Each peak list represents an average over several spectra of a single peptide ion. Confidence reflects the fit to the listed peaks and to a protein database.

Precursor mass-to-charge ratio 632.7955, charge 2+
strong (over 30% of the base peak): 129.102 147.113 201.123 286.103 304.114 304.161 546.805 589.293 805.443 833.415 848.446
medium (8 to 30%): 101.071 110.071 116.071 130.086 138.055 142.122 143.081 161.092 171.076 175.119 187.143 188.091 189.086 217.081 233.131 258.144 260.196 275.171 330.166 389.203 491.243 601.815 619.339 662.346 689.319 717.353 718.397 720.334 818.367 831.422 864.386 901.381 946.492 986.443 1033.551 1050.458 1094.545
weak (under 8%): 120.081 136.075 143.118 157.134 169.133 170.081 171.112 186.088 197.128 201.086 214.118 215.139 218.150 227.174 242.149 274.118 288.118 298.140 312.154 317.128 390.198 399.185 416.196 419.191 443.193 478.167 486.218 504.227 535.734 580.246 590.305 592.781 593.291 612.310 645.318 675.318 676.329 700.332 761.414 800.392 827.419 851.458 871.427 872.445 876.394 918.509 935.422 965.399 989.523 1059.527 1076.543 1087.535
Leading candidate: LTDAM(+15.99)QGLDER
Certainty: firm
PTMs: oxidation on M5
Elemental formula: C50H85N15O21S
Monoisotopic mass: 1263.5765 Da
Explained intensity: 21%
Bond coverage: 8 of 10
Protein's organism: Escherichia coli
Ions assigned: 304.161 (y(2)), 589.293 (y(5)), 175.119 (y(1)), 187.143 (a(2)), 717.353 (y(6)), 1050.458 (y(9)), 986.443 (y(9)-CH4SO), 101.071 (Q immonium), 864.386 (y(7)), 330.166 (b(3)), 197.128 (b(2)-H2O), 935.422 (y(8)), 215.139 (b(2)), 800.392 (y(7)-CH4SO), 312.154 (b(3)-H2O), 700.332 (y(6)-NH3), 871.427 (y(8)-CH4SO), 590.305 (y(5) M+1), 419.191 (y(3)), 872.445 (y(8)-CH4SO M+1)

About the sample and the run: Sample source (organism): Escherichia coli. Fragment ions were generated by HCD.